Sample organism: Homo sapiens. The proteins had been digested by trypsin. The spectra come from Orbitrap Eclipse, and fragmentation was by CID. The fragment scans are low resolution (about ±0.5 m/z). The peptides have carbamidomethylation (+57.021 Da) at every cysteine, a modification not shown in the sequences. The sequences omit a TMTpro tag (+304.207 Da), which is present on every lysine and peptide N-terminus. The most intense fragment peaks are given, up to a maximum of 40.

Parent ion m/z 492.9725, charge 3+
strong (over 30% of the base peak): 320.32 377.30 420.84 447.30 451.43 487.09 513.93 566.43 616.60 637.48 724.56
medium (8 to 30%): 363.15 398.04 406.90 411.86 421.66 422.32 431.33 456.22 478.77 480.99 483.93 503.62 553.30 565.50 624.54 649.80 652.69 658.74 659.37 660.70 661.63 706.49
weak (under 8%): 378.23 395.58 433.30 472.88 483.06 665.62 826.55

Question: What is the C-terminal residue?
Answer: K, that is, lysine.

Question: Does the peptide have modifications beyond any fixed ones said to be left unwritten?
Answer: The answer is no.

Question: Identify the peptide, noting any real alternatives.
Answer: VVLHSADK (confident, 99%)

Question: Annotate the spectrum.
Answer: 487.09 [p-18(3+)]; 616.60 [b3]; 724.56 [y4]; 377.30 [b4(2+)]; 566.43 [y2]; 420.84 [b5(2+)]; 637.48 [y3]; 451.43 [y1]; 513.93 [b7(2+)]; 422.32 [y5-18(2+)]; 431.33 [y5(2+)]; 411.86 [b5-18(2+)]; 363.15 [y4(2+)]; 706.49 [y4-18]

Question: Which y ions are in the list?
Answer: y1, y2, y3, y4 and y5.

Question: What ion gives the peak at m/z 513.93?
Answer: The ion at m/z 513.93 is b7(2+), corresponding to the first 7 residues (VVLHSAD), charge 2+.

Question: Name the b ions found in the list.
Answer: b3, b4, b5 and b7.

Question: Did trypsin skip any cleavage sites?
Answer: No.